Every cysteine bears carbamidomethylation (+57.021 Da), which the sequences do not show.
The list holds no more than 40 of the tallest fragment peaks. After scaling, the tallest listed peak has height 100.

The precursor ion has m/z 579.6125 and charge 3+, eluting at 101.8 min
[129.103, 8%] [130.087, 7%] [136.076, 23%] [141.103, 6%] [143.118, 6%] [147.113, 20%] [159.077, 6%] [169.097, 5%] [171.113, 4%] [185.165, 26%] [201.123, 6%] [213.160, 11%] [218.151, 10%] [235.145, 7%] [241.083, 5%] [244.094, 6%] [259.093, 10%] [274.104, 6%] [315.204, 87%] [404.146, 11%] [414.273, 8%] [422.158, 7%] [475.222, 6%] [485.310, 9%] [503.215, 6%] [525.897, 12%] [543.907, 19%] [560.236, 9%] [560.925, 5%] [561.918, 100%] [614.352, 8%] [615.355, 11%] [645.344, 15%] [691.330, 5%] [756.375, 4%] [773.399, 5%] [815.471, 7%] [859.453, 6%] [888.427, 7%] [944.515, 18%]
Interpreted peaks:
| m/z | ion |
|---|---|
| 129.10 | y1-18 |
| 130.09 | y1-17 |
| 136.08 | Y immonium |
| 141.10 | int PA-28 |
| 143.12 | int GL-28 |
| 147.11 | y1 |
| 159.08 | int SA |
| 169.10 | int PA |
| 171.11 | int GL |
| 201.12 | y2-17 |
| 218.15 | y2 |
| 241.08 | b2-18 |
| 244.09 | int N(+0.98)Q |
| 259.09 | b2 |
| 274.10 | int SAN(+0.98) |
| 315.20 | y3 |
| 404.15 | b3-18 |
| 414.27 | y4 |
| 422.16 | b3 |
| 485.31 | y5 |
| 503.22 | b4-18 |
| 560.24 | b5-18 |
| 645.34 | y6 |
| 691.33 | b6 |
| 756.38 | y7-17 |
| 773.40 | y7 |
| 888.43 | y8 |
Likeliest peptide: EEYVGLSAN(+0.98)QCAVPAK
P(correct): 95%
Modified residues: deamidation on N9; Protein match: Trefoil factor 3 (TFF3, Q07654); Observed mass: 1735.816 Da

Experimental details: The sample comes from Homo sapiens. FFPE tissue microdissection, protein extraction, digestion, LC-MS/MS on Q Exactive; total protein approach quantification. The sample: material: colorectal tissue, microdissected cells (FFPE); clinical group: adenoma. Fragment ions were generated by HCD.